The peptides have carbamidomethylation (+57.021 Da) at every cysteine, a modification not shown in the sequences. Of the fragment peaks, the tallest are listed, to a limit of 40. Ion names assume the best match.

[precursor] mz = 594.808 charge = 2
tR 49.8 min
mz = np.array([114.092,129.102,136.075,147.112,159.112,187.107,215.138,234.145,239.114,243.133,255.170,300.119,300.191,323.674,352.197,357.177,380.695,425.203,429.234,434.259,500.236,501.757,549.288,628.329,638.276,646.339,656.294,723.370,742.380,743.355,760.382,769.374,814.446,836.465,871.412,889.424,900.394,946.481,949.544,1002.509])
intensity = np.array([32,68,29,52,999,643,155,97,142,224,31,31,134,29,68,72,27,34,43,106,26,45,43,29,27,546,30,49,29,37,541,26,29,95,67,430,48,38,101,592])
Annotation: 129.102 [y1-H2O]; 147.112 [y1]; 159.112 [a2]; 187.107 [b2]; 215.138 [internal LE-CO]; 234.145 [y2]; 243.133 [internal LE]; 300.119 [internal PDS]; 300.191 [b3]; 323.674 [y6 2+]; 357.177 [internal LEN]; 380.695 [y7 2+]; 429.234 [b4]; 434.259 [y4]; 500.236 [internal PDSIS]; 501.757 [y9 2+]; 549.288 [y5]; 628.329 [y6-H2O]; 646.339 [y6]; 743.355 [y7-NH3]; 760.382 [y7]; 871.412 [y8-H2O]; 889.424 [y8]; 1002.509 [y9]
Candidate peptides:
#1 SVLENPDSISK: high, 99%
Molecular formula: C50H85N13O20
Matched intensity: 86%
Bonds covered: 8 of 10
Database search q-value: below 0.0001
Residues whose order the peaks leave open: S1-V2, S8-I9

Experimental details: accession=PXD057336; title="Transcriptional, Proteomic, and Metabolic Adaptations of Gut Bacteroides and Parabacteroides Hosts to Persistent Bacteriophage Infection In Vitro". The proteins were cleaved with trypsin. How were the spectra acquired? On Orbitrap Exploris 480, using HCD.